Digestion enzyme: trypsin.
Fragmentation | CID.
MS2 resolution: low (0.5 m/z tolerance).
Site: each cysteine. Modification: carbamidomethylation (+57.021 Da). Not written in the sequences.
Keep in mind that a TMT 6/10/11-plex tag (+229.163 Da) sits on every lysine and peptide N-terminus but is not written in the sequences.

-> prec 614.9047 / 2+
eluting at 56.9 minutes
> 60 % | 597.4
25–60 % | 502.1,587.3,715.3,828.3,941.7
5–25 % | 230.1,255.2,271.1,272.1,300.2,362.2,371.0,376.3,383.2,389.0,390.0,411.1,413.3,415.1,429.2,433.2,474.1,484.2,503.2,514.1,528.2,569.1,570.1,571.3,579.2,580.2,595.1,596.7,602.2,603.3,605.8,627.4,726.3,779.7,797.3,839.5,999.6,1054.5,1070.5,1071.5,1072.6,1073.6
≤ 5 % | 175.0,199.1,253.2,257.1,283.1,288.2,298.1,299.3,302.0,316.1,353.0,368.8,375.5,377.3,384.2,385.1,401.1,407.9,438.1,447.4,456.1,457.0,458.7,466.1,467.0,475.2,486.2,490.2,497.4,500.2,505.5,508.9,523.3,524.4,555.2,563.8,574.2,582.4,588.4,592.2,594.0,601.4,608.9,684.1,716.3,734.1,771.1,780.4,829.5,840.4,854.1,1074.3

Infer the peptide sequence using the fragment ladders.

With a charge of 2+, the precursor at m/z 614.9047 amounts to 1227.795 Da as a neutral molecule.

The y ions, taken from the C-terminus, build up from water plus a proton (19.018):
y1 175.0: +156.0 = R
y2 288.2: +113.2 = L/I
y3 401.1: +112.9 = L/I
y5 627.4: +226.3 = possibly E + P, or L/I + L/I
y6 726.3: +98.9 = V
y7 839.5: +113.2 = L/I
Delta mass, final y ion to intact peptide (MH+): 389.3 = C(+57.02) with the terminal +229.16

b ions: N-terminus first, starting mass one proton (1.007):
b1 390.0: +389.0 = C(+57.02) with the terminal +229.16
b2 503.2: +113.2 = L/I
b3 602.2: +99.0 = V
b4 715.3: +113.1 = L/I
b5 828.3: +113.0 = L/I
b6 941.7: +113.4 = L/I
b7 1054.5: +112.8 = L/I
From: last b ion; to: whole peptide (MH+ - H2O); difference: 156.3 = R

This spectrum was matched to CLVLLLIR, which has a computed mass of 1227.794 Da. The mass differences alone cannot distinguish L from I.

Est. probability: 99%
Fragment ions:
y1 175.0
y2 288.2
a1 362.2
y3-H2O 383.2
b1 390.0
y3 401.1
b2 503.2
a3 574.2
b3 602.2
b3 M+1 603.3
precursor-H2O(2+) 605.8
y5 627.4
b4 715.3
b4 M+1 716.3
y6 726.3
b5 828.3
b5 M+1 829.5
y7 839.5
y7 M+1 840.4
b6 941.7
b7 1054.5